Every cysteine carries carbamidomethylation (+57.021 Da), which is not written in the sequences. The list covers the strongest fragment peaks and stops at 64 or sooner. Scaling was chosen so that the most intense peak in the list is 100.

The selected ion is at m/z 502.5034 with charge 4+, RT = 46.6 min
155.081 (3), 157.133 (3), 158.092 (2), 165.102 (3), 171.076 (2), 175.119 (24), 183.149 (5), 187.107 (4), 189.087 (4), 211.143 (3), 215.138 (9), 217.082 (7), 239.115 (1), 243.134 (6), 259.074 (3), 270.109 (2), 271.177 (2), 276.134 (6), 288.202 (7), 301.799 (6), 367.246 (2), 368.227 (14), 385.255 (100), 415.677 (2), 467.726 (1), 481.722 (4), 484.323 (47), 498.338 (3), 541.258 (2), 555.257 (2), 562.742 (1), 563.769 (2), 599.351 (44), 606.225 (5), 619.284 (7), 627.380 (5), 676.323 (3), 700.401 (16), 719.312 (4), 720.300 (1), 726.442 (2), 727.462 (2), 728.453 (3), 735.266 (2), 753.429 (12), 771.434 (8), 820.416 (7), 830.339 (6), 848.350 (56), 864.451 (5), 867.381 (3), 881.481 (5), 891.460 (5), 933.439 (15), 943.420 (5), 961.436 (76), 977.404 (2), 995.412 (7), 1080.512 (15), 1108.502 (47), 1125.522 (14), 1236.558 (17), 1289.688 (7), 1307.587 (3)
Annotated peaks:
  175.119 y1 +R
  288.202 y2 +L
  385.255 y3 +P
  484.323 y4 +V
  599.351 y5 +D
  700.401 y6 +T
  771.434 y7 +A
  243.134 b2 +IE
  848.350 b7
  961.436 b8 +L
  1108.502 b9 +F
  1236.558 b10 +Q
  1307.587 b11 +A
  158.092 y1-NH3
  271.177 y2-NH3
  367.246 y3-H2O
  368.227 y3-NH3
  753.429 y7-H2O
  881.481 y8-H2O
  830.339 b7-H2O
  415.677 b7-H2O++
  943.420 b8-H2O
  215.138 a2
  933.439 a8
  1080.512 a9
  183.149 internal PL-CO
  189.087 internal TD-CO
  211.143 internal PL
  217.082 internal TD
  239.115 internal TH
  276.134 internal FQ
Possible identities:
1. IETHHDDLFQATDVPLR, 0.99
Theoretical neutral mass: 2005.9858 Da; Error: -0.6 ppm; Explained intensity: 82%; Precursor neutral mass: 2005.984 Da

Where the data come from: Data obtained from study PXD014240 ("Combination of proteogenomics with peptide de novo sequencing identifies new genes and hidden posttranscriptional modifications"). Sample source (organism): Sordaria macrospora. Conditions of this sample: strain: R19027 (wild type); genotype: wild type; genome: PRJNA391581; material: mycelium; time: 7 days; medium: BMM liquid medium; method: trypsin digestion, pH 8. Digestion of the proteins employed trypsin.